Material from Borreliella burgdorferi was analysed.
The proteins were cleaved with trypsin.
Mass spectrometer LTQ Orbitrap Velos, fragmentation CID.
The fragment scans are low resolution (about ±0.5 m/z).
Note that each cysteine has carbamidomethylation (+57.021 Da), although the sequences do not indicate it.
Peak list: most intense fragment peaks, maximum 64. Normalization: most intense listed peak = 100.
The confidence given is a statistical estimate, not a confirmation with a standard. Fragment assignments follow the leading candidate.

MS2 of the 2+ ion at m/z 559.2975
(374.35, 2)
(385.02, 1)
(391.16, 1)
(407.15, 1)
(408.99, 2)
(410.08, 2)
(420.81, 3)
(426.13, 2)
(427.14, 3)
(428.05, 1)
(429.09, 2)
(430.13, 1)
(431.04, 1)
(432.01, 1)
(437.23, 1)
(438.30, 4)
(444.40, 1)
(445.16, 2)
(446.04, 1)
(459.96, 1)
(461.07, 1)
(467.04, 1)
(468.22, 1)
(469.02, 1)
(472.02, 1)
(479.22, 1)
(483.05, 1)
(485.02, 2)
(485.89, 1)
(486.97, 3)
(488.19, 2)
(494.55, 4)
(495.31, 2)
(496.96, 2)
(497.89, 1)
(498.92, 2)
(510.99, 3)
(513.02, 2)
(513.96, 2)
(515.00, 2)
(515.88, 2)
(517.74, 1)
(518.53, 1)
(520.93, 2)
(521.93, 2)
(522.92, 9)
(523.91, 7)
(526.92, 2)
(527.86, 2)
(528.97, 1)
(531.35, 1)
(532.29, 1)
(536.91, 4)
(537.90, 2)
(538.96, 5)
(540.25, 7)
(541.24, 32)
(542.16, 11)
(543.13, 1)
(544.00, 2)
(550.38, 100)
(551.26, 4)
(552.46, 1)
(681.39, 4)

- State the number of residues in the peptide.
  Number of residues: 10.

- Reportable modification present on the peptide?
  No modification to report.

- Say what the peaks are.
  550.38 p-H2O++, 681.39 y6+

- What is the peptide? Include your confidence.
  1. EIGHGHLAQR, fairly high, 95%

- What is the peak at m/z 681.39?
  The signal at m/z 681.39 is annotated y6+: the last 6 residues (GHLAQR), charge 1+.

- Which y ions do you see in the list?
  y6.

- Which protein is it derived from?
  Polyribonucleotide nucleotidyltransferase (pnp, O51745), residues 394 to 403.

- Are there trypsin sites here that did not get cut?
  Zero.